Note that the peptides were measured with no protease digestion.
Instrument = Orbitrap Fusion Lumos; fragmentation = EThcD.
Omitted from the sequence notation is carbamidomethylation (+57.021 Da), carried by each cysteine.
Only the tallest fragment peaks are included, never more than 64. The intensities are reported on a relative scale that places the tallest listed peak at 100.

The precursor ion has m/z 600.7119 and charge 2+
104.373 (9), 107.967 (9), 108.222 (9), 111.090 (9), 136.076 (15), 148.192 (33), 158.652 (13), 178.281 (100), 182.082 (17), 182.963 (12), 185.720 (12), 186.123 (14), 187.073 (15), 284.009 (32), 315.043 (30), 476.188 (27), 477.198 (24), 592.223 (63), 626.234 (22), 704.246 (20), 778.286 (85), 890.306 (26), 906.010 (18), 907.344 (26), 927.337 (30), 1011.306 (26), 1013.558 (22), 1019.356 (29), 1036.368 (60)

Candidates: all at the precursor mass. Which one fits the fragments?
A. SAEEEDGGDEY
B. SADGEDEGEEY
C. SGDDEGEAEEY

SADGEDEGEEY, choice B. In terms of matched b, y, c and z ions, the counts are 5 for A, 11 for B and 6 for C.

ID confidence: 99%
Assignments: immonium Y (136.076), y1 (182.082), int. AD (187.073), c5-H (476.188), c5 (477.198), c6 (592.223), y5 (626.234), b7 (704.246), c8 (778.286), b9 (890.306), c9 (907.344), y8 (927.337), b10 (1019.356), c10 (1036.368)